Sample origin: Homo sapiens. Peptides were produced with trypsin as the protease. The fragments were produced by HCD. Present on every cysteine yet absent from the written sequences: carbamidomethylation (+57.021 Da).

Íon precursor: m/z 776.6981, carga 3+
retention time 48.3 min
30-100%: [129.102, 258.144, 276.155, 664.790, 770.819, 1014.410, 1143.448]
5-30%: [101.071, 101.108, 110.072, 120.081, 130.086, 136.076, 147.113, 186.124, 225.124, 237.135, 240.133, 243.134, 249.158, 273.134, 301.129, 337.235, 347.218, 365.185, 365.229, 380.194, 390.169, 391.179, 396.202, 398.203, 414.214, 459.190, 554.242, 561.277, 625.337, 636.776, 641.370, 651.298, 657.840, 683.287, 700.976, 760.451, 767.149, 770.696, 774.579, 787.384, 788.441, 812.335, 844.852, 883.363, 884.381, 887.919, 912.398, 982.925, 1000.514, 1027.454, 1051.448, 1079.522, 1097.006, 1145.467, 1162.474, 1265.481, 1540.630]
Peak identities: 147.113 is y(1)+, 276.155 is y(2)+, 391.179 is y(3)+, 554.242 is y(4)+, 683.287 is y(5)+, 812.335 is y(6)+, 883.363 is y(7)+, 1014.410 is y(8)+, 1143.448 is y(9)+, 664.790 is y(11)++, 1540.630 is y(13)+, 770.819 is y(13)++, 700.976 is y(17)+++, 365.229 is b(3)+, 641.370 is b(5)+, 788.441 is b(6)+, 1000.514 is b(8)+, 657.840 is b(11)++, 887.919 is b(15)++, 129.102 is y(1)-H2O+, 130.086 is y(1)-NH3+, 258.144 is y(2)-H2O+, 347.218 is b(3)-H2O+, 101.108 is a(1)+, 337.235 is a(3)+, 760.451 is a(6)+, 770.696 is prec-H2O+++, 186.124 is GK internal, 237.135 is VH internal, 273.134 is HY-CO internal, 301.129 is HY internal, 398.203 is PDGK internal, 414.214 is HYL internal, 561.277 is HYLF internal, 110.072 is Imm-H, 120.081 is Imm-F, 136.076 is Imm-Y
Sequence: KVHYLFPDGKEMAEEYDEK [0.99]
Formula: C105H154N24O34S
Monoisotopic mass: 2327.0780 Da
Precursor error: -2.4 ppm
Explained intensity: 78%
Cleavages seen: 14 of 18
Organism: Homo sapiens
Neutral mass: 2327.072 Da
Stretches of unproven order: K1-V2, Y4-L5, P7-D8, G9-K10